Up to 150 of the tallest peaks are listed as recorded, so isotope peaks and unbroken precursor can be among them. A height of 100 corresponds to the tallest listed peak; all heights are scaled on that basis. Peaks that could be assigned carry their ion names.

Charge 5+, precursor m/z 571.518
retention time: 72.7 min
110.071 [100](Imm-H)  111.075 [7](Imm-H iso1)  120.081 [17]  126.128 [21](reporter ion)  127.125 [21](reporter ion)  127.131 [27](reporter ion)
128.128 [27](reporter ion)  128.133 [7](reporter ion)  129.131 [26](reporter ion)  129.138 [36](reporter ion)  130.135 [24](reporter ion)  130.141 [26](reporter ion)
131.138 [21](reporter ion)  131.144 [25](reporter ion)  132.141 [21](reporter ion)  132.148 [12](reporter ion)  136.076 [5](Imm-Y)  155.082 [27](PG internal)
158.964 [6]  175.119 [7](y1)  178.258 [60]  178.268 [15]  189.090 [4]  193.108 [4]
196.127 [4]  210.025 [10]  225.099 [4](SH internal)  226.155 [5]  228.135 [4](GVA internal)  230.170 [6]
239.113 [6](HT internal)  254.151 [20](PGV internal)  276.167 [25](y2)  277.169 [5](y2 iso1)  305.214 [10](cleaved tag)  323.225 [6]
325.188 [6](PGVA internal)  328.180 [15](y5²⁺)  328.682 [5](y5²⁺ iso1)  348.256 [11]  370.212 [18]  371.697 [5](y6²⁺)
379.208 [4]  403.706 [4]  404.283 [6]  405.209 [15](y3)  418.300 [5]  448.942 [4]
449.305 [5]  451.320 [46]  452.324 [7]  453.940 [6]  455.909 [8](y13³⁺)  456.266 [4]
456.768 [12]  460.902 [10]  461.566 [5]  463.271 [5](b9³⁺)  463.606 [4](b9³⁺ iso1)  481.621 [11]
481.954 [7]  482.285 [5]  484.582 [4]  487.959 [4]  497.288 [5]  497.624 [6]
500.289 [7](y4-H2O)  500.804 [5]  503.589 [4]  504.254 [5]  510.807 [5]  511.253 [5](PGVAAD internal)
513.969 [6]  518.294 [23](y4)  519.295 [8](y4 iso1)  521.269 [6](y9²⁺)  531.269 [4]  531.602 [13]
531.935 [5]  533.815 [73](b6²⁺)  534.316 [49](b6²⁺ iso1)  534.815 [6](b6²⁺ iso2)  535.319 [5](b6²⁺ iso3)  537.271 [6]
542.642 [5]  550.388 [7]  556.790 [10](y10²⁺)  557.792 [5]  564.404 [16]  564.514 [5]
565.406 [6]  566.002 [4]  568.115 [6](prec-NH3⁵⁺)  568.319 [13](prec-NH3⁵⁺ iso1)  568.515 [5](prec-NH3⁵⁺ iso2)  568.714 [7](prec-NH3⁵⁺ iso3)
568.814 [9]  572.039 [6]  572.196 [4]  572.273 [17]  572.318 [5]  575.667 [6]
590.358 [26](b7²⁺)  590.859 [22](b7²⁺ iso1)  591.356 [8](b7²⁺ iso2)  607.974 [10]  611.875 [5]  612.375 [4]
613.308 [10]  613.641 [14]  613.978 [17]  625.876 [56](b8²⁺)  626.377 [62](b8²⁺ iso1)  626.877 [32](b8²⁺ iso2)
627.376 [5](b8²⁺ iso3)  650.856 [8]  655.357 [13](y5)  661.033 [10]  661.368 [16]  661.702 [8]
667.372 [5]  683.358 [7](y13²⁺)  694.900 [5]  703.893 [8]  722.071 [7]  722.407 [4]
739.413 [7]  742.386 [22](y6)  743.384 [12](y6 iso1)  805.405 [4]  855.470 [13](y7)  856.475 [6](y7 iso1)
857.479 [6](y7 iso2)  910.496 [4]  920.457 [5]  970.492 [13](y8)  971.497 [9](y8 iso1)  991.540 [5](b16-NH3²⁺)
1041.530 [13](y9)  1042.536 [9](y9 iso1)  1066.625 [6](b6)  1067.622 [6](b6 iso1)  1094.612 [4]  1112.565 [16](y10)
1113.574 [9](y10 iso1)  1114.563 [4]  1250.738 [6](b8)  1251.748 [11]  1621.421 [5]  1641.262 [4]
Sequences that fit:
1. [+304.2071]-RLTLYDIAHTPGVAADLSHIETR, high
Chemical formula: C120[13C]7H206N34[15N]2O38
Share of listed intensity explained: 64%
Bonds covered: 15 of 22
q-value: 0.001
Neutral mass: 2852.554 Da
Peptide ends: one end was not made by the enzyme
Order not fixed by the main ion series: R1-D6, P11-V13

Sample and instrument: Sampled organism(s): Mus musculus. Sample conditions: material: heart. The digestion used trypsin. Tandem mass spectra were obtained on Orbitrap Fusion Lumos by means of HCD fragmentation.